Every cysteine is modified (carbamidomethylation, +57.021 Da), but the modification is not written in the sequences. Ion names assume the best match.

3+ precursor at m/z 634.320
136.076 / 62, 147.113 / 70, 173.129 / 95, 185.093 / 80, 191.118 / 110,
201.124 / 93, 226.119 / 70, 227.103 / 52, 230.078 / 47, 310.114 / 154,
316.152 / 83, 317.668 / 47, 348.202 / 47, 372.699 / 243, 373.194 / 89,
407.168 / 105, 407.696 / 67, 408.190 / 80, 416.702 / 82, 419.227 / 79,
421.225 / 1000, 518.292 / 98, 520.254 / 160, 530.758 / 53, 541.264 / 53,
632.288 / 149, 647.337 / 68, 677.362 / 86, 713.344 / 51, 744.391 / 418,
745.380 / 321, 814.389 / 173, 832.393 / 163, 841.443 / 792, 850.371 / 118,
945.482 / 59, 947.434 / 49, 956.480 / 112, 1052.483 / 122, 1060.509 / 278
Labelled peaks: 147.113 (y1) | 419.227 (y4) | 518.292 (y5) | 647.337 (y6) | 744.391 (y7) | 372.699 (y7^2) | 841.443 (y8) | 421.225 (y8^2) | 348.202 (b3) | 520.254 (b5) | 832.393 (b8) | 416.702 (b8^2) | 945.482 (b9) | 1060.509 (b10) | 530.758 (b10^2) | 201.124 (y2-NH3) | 814.389 (b8-H2O) | 407.696 (b8-H2O^2) | 408.190 (b8-NH3^2) | 226.119 (int(PQ)) | 227.103 (int(PE)) | 310.114 (int(HGD)) | 316.152 (int(SLD)) | 407.168 (int(PHGD)) | 541.264 (int(PQSLD))
Rank 1: IPHGDPQSLDPPEVSNAK (confident, 99%)
Formula: C82H129N23O29; Monoisotopic mass: 1899.9327 Da; Cleavages seen: 10 of 17; Source protein: A-type potassium channel modulatory protein DPP6 (Dpp6, Q9Z218); Organism: Mus musculus; Observed mass: 1899.938 Da; Stretches of unproven order: I1-H3, G4-D5, P6-S8, S15-A17

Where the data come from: The sample originates from Mus musculus. Sample details: material: brain tryptic digest; dose: 100 ng peptide injected. The peptides result from digestion with trypsin. The mass spectrometer used was Q Exactive, with HCD as the fragmentation method.